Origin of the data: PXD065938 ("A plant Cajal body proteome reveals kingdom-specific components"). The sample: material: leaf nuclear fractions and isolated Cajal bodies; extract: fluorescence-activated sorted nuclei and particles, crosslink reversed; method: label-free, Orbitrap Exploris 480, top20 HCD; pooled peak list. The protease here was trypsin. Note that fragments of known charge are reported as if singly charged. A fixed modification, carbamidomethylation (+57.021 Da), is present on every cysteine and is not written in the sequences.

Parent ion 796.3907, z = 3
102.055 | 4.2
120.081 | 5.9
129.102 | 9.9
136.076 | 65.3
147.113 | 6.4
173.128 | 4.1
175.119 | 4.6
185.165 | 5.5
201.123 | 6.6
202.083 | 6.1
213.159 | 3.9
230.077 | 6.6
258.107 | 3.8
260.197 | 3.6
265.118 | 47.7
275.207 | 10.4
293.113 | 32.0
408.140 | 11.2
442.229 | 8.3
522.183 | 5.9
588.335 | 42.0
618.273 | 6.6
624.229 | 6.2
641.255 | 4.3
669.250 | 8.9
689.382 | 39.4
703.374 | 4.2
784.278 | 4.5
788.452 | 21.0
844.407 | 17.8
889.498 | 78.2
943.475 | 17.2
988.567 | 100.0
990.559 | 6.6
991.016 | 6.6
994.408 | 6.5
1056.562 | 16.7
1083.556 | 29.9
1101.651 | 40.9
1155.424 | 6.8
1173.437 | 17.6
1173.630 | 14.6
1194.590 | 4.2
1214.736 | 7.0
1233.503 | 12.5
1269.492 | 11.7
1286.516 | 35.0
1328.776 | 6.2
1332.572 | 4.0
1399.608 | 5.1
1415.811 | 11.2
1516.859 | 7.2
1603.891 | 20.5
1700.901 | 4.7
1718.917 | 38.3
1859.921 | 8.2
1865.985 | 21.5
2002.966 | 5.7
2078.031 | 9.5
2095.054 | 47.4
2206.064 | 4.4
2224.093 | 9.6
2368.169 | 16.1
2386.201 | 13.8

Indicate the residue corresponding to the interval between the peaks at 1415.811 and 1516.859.
They sit 101.048 apart, and that matches threonine (T) (residue mass 101.048).

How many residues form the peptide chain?
It contains 21 residues.

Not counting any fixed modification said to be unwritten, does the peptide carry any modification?
Nope.

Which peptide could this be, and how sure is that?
{"YEDNFDSTSNLIVTVTPTDKK": 0.99}

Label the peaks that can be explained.
988.567 -> y9; 889.498 -> y8; 136.076 -> Imm-Y; 265.118 -> a2; 2095.054 -> y19; 588.335 -> y5; 1101.651 -> y10; 689.382 -> y6; 1718.917 -> y16; 1286.516 -> b11; 293.113 -> b2; 1865.985 -> y17; 788.452 -> y7; 1603.891 -> y15; 1173.437 -> b10; 1269.492 -> b11-NH3; 408.140 -> b3; 1415.811 -> y13; 275.207 -> y2; 129.102 -> y1-H2O; 2224.093 -> y20; 2078.031 -> y19-NH3; 669.250 -> b5; 442.229 -> PTDK internal; 1516.859 -> y14; 1214.736 -> y11; 1155.424 -> b10-H2O; 201.123 -> VT internal; 230.077 -> DN internal; 147.113 -> y1; 1328.776 -> y12; 202.083 -> SN internal; 120.081 -> Imm-F; 522.183 -> b4; 185.165 -> IV-CO internal; 1399.608 -> b12; 1700.901 -> y16-H2O; 784.278 -> b6; 641.255 -> a5; 102.055 -> Imm-E; 173.128 -> VT-CO internal; 213.159 -> IV internal

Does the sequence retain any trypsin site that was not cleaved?
1 left uncut: after K20.

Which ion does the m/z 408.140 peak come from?
m/z 408.140 is identified as b3, representing the first 3 residues (YED), charge 1+.

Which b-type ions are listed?
b2, b3, b4, b5, b6, b10, b11 and b12.

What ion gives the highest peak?
At m/z 988.567: y9, corresponding to the last 9 residues (VTVTPTDKK), charge 1+.